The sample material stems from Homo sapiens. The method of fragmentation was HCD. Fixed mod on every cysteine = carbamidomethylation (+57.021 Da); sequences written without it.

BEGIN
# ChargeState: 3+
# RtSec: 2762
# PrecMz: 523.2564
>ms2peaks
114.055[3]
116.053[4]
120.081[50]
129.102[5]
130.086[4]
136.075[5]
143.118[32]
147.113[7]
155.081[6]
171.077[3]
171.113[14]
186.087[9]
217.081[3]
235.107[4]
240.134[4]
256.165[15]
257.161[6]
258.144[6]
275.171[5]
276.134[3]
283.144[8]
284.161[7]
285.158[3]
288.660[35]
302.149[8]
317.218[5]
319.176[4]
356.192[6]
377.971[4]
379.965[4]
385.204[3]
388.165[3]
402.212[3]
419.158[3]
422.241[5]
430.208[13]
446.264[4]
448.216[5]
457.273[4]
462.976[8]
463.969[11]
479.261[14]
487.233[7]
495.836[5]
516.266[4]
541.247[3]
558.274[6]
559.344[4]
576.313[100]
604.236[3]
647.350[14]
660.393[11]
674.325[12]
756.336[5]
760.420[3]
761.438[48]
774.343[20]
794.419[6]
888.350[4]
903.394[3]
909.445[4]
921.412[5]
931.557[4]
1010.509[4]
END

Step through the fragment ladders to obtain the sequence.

For precursor m/z 523.2564 and charge 3+: neutral mass 1566.747 Da.

y ions read from the C-terminal end; the starting point is water plus a proton (19.018):
y1 147.113: +128.095 = K
y2 275.171: +128.058 = Q
y3 422.241: +147.070 = F
y4 479.261: +57.020 = G
y5 576.313: +97.052 = P
y6 647.350: +71.037 = A
y7 794.419: +147.069 = F
y8 909.445: +115.026 = D
End of the y ladder to MH+: 658.31 = an open gap

Reading from the N-terminal end, the b series starts at a proton (1.007):
b2 171.113: +170.106 = a gap consistent with A + V, or G + L/I
b4 356.192: +185.079 = a gap consistent with A + N, or G + Q
b5 487.233: +131.041 = M
b6 558.274: +71.041 = A
b8 774.343: +216.069 = a gap consistent with D + T, or E + S
b9 921.412: +147.069 = F

b 558.274 plus y 909.445 differs from the neutral mass plus two protons by 101.04 = T

Reading, N- to C-terminus: {170.106}{185.079}MATDFAPGFQK (unresolved stretches are given as masses).

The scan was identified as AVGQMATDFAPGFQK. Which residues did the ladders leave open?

Gap 170.106 -> AV (170.106)
Gap 185.079 -> GQ (185.080)
Its calculated mass is 1566.750 Da, and the precursor gives 1566.747.

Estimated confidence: very high
Fragment matches: 576.313 is y5+ | 120.081 is Imm-F | 288.660 is y5++ | 143.118 is a2+ | 774.343 is b8+ | 479.261 is y4+ | 171.113 is b2+ | 647.350 is y6+ | 430.208 is int PGFQ | 186.087 is int GQ | 302.149 is int PGF | 147.113 is y1+ | 487.233 is b5+ | 794.419 is y7+ | 155.081 is int PG | 258.144 is y2-NH3+ | 356.192 is b4+ | 558.274 is b6+ | 257.161 is y2-H2O+ | 422.241 is y3+ | 275.171 is y2+ | 921.412 is b9+ | 756.336 is b8-H2O+ | 129.102 is y1-H2O+ | 909.445 is y8+ | 240.134 is y4++ | 130.086 is y1-NH3+ | 217.081 is int TD | 903.394 is b9-H2O+ | 419.158 is int MATD | 276.134 is int FQ | 541.247 is b6-NH3+ | 388.165 is int GQMA